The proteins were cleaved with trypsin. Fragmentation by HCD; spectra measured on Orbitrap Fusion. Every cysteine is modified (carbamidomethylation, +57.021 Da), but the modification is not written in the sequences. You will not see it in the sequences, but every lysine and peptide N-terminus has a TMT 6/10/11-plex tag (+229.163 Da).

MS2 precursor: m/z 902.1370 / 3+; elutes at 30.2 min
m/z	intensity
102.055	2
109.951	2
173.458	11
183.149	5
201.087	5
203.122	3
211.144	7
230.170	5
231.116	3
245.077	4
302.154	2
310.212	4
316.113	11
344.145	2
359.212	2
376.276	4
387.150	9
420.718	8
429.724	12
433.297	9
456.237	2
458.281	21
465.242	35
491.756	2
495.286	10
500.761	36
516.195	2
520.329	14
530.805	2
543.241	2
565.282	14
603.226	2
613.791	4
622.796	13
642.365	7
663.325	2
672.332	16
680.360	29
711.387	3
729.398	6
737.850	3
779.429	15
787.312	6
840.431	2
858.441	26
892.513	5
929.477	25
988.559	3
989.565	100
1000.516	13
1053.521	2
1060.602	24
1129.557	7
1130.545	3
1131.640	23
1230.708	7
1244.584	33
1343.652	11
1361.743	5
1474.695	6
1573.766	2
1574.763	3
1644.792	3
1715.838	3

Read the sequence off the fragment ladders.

Precursor at m/z 902.1370 and 3+, hence neutral mass 2703.389 Da.

y-ion series, C-terminus onward, starting at 19.018 (water plus a proton):
y1 376.276: +357.258 = K(+229.16)
y2 433.297: +57.021 = G
y3 520.329: +87.032 = S
y4 680.360: +160.031 = C(+57.02)
y5 779.429: +99.069 = V
y6 892.513: +113.084 = L/I
y7 989.565: +97.052 = P
y8 1060.602: +71.037 = A
y9 1131.640: +71.038 = A
y10 1230.708: +99.068 = V
y11 1361.743: +131.035 = M
The last y ion falls 1342.65 short of MH+, which corresponds to residues not identified by this step

In the b series, reading runs from the N-terminus and begins at a proton (1.007):
b1 359.212: +358.205 = E with the terminal +229.16
b2 458.281: +99.069 = V
b4 642.365: +184.084 = a gap, perhaps P + S
b5 729.398: +87.033 = S
b6 858.441: +129.043 = E
b7 929.477: +71.036 = A
b8 1000.516: +71.039 = A
b9 1129.557: +129.041 = E
b10 1244.584: +115.027 = D
b11 1343.652: +99.068 = V
b12 1474.695: +131.043 = M
b13 1573.766: +99.071 = V
b14 1644.792: +71.026 = A
b15 1715.838: +71.046 = A

What the steps support is EV[184.084 Da]SEAAEDVMVAAPLVCSGK; they leave the rest open. I and L are not distinguished.

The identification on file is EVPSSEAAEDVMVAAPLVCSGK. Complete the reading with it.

The gap of 184.084 is PS, calculated 184.085.
Its calculated mass is 2703.386 Da, and the precursor gives 2703.389.

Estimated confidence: near certain
Annotation: 102.055 = imm(E) | 183.149 = int PL-CO | 201.087 = int EA | 203.122 = int VM-CO | 211.144 = int PL | 230.170 = tag ion | 231.116 = int VM | 245.077 = int ED | 302.154 = int MVA | 310.212 = int PLV | 316.113 = int AED | 344.145 = int EDV | 359.212 = b1 | 376.276 = y1 | 387.150 = int AAED | 433.297 = y2 | 458.281 = b2 | 495.286 = y7^2 | 520.329 = y3 | 530.805 = y8^2 | 543.241 = int PSSEAA | 642.365 = b4 | 680.360 = y4 | 711.387 = b5-H2O | 729.398 = b5 | 779.429 = y5 | 840.431 = b6-H2O | 858.441 = b6 | 892.513 = y6 | 929.477 = b7 | 989.565 = y7 | 1000.516 = b8 | 1060.602 = y8 | 1129.557 = b9 | 1131.640 = y9 | 1230.708 = y10 | 1244.584 = b10 | 1343.652 = b11 | 1361.743 = y11 | 1474.695 = b12 | 1573.766 = b13 | 1574.763 = b13+i | 1644.792 = b14 | 1715.838 = b15